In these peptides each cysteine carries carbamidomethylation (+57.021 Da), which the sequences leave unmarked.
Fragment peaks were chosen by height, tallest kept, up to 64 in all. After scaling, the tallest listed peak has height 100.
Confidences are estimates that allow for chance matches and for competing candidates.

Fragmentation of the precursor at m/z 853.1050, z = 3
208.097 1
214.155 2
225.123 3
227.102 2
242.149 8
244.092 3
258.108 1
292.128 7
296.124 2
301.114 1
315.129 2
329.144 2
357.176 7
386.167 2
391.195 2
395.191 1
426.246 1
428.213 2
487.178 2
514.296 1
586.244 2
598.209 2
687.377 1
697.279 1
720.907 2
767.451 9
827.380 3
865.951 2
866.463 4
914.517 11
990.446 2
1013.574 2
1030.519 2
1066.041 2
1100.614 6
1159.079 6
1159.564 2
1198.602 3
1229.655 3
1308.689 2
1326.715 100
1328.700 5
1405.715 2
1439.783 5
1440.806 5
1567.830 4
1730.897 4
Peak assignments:
- y5, 514.296
- y7 +PR, 767.451
- y8 +F, 914.517
- y9 +V, 1013.574
- y10 +S, 1100.614
- y11 +E, 1229.655
- y12 +P, 1326.715
- y13 +I, 1439.783
- y14 +Q, 1567.830
- y15 +Y, 1730.897
- y15++, 865.951
- b2 +IQ, 242.149
- b3 +D, 357.176
- b4 +A, 428.213
- b8, 827.380
- b9 +Y, 990.446
- y12-H2O, 1308.689
- b2-NH3, 225.123
- a2, 214.155
- int(PE), 227.102
- int(QD), 244.092
- int(DAA), 258.108
- int(YQ), 292.128
- int(AND), 301.114
- int(QDA), 315.129
- int(NDV), 329.144
- int(QDAA), 386.167
- int(VYQ), 391.195
Ranked matches:
* IQDAANDVYQIPESVFPRPQAAK (prob. 99%)
PTMs: none; Formula: C114H177N31O36; Calculated monoisotopic mass: 2556.2973 Da; Explained intensity: 81%; From protein: Probable alpha/beta-glucosidase agdC (SMACR_08332, A0A8S8ZNX0); Residues: 88-110; Organism: Sordaria macrospora

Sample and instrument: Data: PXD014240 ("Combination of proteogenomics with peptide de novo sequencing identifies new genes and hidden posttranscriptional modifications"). The sample was obtained from Sordaria macrospora. Sample conditions: strain: R19027 (wild type); genotype: wild type; genome: PRJNA391581; material: mycelium; time: 7 days; medium: BMM liquid medium; method: trypsin digestion, pH 8. Proteins were digested with trypsin.